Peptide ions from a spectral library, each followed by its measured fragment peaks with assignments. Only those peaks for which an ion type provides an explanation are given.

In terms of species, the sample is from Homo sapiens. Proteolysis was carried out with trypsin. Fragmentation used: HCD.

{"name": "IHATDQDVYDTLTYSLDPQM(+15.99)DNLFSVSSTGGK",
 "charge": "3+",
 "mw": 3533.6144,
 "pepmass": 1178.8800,
 "peaks": [[536.2678, 100, "y_6"], [792.3792, 92, "y_15++"], [1583.7289, 84, "y_15"], [722.3704, 79, "y_8"], [880.4133, 51, "b_8"], [1951.8772, 48, "b_17"], [1698.7529, 46, "y_16"], [869.4344, 43, "y_9"], [1259.5532, 37, "b_11"], [1618.7380, 19, "b_14-H2O"], [1519.7384, 19, "y_15-CH4SO"], [781.3379, 19, "b_7"], [849.8867, 19, "y_16++"], [1043.4965, 18, "b_9"], [1159.5116, 16, "b_10 M+1"], [1158.5083, 16, "b_10"], [1372.6432, 16, "b_12"], [449.2344, 15, "y_5"], [1473.6969, 14, "b_13"], [1637.7466, 13, "b_29++"], [728.3391, 12, "b_13-H2O++"], [1241.5287, 12, "b_11-H2O"], [362.2025, 12, "y_4"], [261.1555, 12, "y_3"], [322.1877, 10, "b_3"], [621.2736, 9, "b_11-H2O++"]]}
ID confidence: near certain, 99%